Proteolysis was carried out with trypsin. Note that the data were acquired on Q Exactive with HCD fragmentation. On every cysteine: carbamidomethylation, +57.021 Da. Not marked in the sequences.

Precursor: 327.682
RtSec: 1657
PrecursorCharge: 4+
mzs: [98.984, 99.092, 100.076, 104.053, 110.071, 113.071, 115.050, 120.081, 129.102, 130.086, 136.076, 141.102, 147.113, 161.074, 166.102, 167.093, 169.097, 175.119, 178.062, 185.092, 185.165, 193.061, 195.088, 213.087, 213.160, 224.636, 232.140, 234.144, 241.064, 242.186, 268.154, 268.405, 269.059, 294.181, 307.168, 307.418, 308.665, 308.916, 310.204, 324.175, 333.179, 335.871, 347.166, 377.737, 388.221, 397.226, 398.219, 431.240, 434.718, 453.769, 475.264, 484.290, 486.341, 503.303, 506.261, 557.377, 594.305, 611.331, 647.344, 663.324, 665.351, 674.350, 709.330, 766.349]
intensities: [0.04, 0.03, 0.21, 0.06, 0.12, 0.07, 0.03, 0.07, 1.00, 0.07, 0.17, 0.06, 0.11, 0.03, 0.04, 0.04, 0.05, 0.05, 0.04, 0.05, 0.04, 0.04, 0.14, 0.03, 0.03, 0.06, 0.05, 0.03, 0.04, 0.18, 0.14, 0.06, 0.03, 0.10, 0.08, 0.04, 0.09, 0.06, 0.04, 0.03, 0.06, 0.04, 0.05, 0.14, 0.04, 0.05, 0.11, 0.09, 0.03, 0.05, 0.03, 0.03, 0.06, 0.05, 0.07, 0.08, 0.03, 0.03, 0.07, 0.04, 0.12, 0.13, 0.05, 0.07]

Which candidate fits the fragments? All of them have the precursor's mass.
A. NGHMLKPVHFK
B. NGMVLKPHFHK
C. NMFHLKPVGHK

Select B (NGMVLKPHFHK). Per candidate, the matched b and y ions number 3 for A, 8 for B and 1 for C.

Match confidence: 98%
Peak annotations: 104.053 [imm M], 110.071 [imm H], 120.081 [imm F], 129.102 [y(1)-H2O], 130.086 [y(1)-NH3], 147.113 [y(1)], 333.179 [y(5)^2], 335.871 [y(8)^3], 397.226 [y(6)^2], 431.240 [y(3)], 453.769 [y(7)^2], 503.303 [y(8)^2], 665.351 [y(5)]